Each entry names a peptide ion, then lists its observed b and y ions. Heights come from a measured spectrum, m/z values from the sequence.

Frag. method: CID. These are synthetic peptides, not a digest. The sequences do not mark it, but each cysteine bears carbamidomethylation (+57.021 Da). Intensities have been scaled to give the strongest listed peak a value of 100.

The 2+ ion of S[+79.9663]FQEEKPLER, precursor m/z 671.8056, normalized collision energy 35
304.1616	3	y2
315.0740	4	b2
321.7003	2	y5^2+
386.2216	2	y6^2+
417.2456	1	y3
443.1326	6	b3
450.7429	1	y7^2+
514.2984	100	y4
520.2285	4	b8^2+
572.1752	8	b4
584.7498	4	b9^2+
588.3064	82	y9^2+
642.3933	43	y5
701.2178	4	b5
771.4359	24	y6
829.3128	2	b6
900.4785	43	y7
1028.5371	2	y8
1168.4922	5	b9

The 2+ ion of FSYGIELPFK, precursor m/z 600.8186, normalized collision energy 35
235.1077	24	b2
294.1812	4	y2
373.7260	3	y6^2+
391.2340	56	y3
398.1711	10	b3
402.2367	1	y7^2+
455.1925	17	b4
483.7684	74	y8^2+
504.3181	34	y4
568.2766	50	b5
633.3607	96	y5
697.3192	17	b6
746.4447	29	y6
803.4662	89	y7
810.4033	26	b7
907.4560	4	b8
966.5295	100	y8
1053.5615	19	y9
1054.5244	17	b9

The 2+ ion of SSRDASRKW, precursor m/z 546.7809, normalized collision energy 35
205.0972	1	y1
331.1725	5	b3
333.1921	5	y2
380.6884	12	b7^2+
444.7359	100	b8^2+
446.1994	12	b4
459.7488	2	y7^2+
489.2932	3	y3
503.2649	5	y8^2+
517.2365	4	b5
576.3253	2	y4
604.2686	1	b6
647.3624	7	y5
760.3696	4	b7
762.3893	5	y6

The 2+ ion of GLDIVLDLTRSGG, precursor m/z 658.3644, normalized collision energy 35
220.0928	18	y3
286.1397	6	b3
376.1939	49	y4
399.2238	9	b4
459.2562	2	y9^2+
477.2416	31	y5
498.2922	23	b5
548.8217	23	b10^2+
573.3117	3	y11^2+
590.3256	15	y6
592.3377	31	b11^2+
611.3763	39	b6
620.8484	15	b12^2+
629.8537	6	y12^2+
705.3526	31	y7
726.4033	11	b7
818.4366	45	y8
839.4873	27	b8
917.5051	19	y9
940.5350	45	b9
1030.5891	2	y10
1096.6361	100	b10
1145.6161	1	y11
1183.6681	6	b11

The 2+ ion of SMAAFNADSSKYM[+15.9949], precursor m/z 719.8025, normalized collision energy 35
219.0798	5	b2
290.1169	19	b3
329.1166	38	y2
361.1540	16	b4
457.2115	28	y3
466.1949	1	y8^2+
508.2224	14	b5
539.7291	6	y9^2+
544.2436	29	y4
555.7479	9	b11^2+
575.2477	7	y10^2+
610.7662	39	y11^2+
622.2654	10	b6
631.2756	42	y5
637.2795	6	b12^2+
676.2865	26	y12^2+
693.3025	24	b7
746.3026	83	y6
808.3294	17	b8
817.3397	65	y7
895.3615	10	b9
931.3826	100	y8
982.3935	15	b10
1078.4509	64	y9
1110.4884	46	b11
1149.4882	24	y10
1220.5253	15	y11
1273.5518	38	b12

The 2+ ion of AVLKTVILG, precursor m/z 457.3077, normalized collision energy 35
171.1128	6	b2
189.1234	14	y2
284.1969	2	b3
302.2074	4	y3
363.2496	4	b7^2+
372.2549	2	y7^2+
401.2758	2	y4
412.2918	3	b4
419.7917	100	b8^2+
421.7891	1	y8^2+
513.3395	1	b5
612.4079	6	b6
630.4185	3	y6
725.4920	56	b7
743.5026	21	y7

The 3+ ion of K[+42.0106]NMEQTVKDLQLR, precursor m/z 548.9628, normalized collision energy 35
175.1190	1	y1
285.1557	14	b2
288.2030	2	y2
337.1523	2	b5^2+
386.7374	9	y6^2+
416.2616	10	y3
436.2716	3	y7^2+
486.7955	6	y8^2+
529.3456	15	y4
558.7713	1	b9^2+
615.3461	27	y10^2+
644.3726	21	y5
673.2974	6	b5
680.8663	100	y11^2+
737.8878	55	y12^2+
772.4676	12	y6
774.3451	2	b6
871.5359	3	y7
873.4135	2	b7
972.5837	2	y8